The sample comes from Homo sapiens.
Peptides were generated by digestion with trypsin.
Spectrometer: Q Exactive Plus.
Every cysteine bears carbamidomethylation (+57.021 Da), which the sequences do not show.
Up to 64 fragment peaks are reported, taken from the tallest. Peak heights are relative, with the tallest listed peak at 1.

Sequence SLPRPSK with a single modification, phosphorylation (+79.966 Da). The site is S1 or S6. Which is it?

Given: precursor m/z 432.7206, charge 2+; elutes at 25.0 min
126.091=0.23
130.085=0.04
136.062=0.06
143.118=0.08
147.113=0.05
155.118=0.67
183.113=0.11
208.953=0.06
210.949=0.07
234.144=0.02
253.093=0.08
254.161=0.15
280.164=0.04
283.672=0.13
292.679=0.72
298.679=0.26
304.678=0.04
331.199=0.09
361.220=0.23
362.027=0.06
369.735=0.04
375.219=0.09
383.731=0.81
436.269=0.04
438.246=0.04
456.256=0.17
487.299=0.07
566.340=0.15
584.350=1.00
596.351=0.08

Localization to S1 is in line with y5++ at 292.679, y3 at 331.199 and y5 at 584.350; localization to S6 is not. Site assignment: S1 (S[Phospho]LPRPSK).

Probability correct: 95%
Competing matches: S[Phospho]IPRPSK (confidence 5%)
Fragment assignments (top candidate):
* 584.350 = y5
* 383.731 = parent-H3PO4++
* 292.679 = y5++
* 254.161 = int(PR)
* 566.340 = y5-H2O
* 283.672 = y5-H2O++
* 183.113 = b2-H3PO4
* 331.199 = y3
* 253.093 = a2
* 487.299 = y4
* 147.113 = y1
* 438.246 = int(PRPS)
* 280.164 = b3-H3PO4
* 130.085 = y1-NH3
* 436.269 = b4-H3PO4
* 234.144 = y2